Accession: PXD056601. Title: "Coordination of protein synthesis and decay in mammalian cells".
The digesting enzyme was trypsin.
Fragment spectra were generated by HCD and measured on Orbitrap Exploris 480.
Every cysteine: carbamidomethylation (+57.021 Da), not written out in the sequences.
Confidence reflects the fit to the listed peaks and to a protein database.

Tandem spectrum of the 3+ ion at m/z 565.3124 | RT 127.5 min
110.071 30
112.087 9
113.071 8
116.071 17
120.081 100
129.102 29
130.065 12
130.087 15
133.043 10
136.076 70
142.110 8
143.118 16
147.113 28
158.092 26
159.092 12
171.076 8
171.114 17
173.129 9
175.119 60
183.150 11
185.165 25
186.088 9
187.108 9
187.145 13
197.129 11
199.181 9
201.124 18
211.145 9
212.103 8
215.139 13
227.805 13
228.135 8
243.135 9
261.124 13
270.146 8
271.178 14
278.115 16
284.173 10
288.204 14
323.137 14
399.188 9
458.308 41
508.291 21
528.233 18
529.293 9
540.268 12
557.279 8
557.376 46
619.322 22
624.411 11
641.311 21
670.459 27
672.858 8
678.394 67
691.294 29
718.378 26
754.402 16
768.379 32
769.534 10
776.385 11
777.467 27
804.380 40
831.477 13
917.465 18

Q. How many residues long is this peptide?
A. 15 residues in total.

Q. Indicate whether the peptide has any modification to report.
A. No modification to report.

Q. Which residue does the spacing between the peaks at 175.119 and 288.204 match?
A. For a gap of 113.085, the match is leucine or isoleucine (L/I), with residue mass 113.084.

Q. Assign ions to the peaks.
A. y1 +R 175.12 | y2 +L 288.20 | y4 +GY 508.29 | y6 +LG 678.39 | y7 +V 777.47 | b2 +YP 261.12 | b6 691.29 | b7 +I 804.38 | b8 +L 917.47 | y1-NH3 158.09 | y2-NH3 271.18 | a7 776.39 | internal LGG 228.14 | internal PTA 270.15 | internal GGY 278.12 | internal PTAE 399.19 | internal PTAEE 528.23 | immonium R-NH3 112.09 | immonium Y 136.08

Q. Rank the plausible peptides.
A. YPTAEEILVLGGYLR
Reliability: 0.99

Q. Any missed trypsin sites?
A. No, none.

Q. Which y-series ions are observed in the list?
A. y1, y2, y4, y6 and y7.

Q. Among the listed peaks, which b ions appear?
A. b2, b6, b7 and b8.